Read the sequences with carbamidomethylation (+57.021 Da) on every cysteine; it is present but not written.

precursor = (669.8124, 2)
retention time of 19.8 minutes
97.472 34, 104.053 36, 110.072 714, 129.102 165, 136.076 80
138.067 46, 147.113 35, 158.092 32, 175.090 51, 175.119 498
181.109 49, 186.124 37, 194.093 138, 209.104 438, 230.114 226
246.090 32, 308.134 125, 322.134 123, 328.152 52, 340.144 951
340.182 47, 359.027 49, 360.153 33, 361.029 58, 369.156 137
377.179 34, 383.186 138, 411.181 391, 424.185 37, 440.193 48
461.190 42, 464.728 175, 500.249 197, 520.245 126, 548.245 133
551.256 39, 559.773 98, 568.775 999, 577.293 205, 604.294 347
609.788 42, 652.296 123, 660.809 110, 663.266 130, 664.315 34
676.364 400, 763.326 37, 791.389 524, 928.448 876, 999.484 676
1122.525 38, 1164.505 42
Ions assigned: 175.12 -> y1 +R, 377.18 -> y3 +SD, 577.29 -> y5 +SL, 676.36 -> y6 +V, 791.39 -> y7 +D, 928.45 -> y8 +H, 464.73 -> y8^2, 999.48 -> y9 +A, 500.25 -> y9^2, 568.78 -> y10^2 +H, 604.29 -> y11^2 +A, 340.14 -> b3 +MAH, 411.18 -> b4 +A, 548.25 -> b5 +H, 663.27 -> b6 +D, 1164.51 -> b11, 158.09 -> y1-NH3, 360.15 -> y3-NH3, 559.77 -> y10-H2O^2, 322.13 -> b3-H2O, 175.09 -> a2, 383.19 -> a4, 520.25 -> a5, 660.81 -> precursor-H2O^2, 181.11 -> internal AH-CO, 209.10 -> internal AH, 461.19 -> internal HAHD, 104.05 -> Imm-M, 110.07 -> Imm-H
Possible peptides:
1) MAHAHDVSLSDR 99%
Modified residues: none
Formula: C54H87N19O19S
Error: -3.3 ppm
Intensity explained: 84%
Backbone bonds with an ion: 9 of 11
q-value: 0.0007
Order taken from the database: S8-L9, S10-D11

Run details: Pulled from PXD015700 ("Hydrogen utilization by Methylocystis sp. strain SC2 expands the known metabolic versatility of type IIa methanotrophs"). Material from Methylocystis hydrogenophila was analysed. Recorded for this sample: strain: SC2; material: cells. The proteins underwent trypsin digestion. The data come from Q Exactive.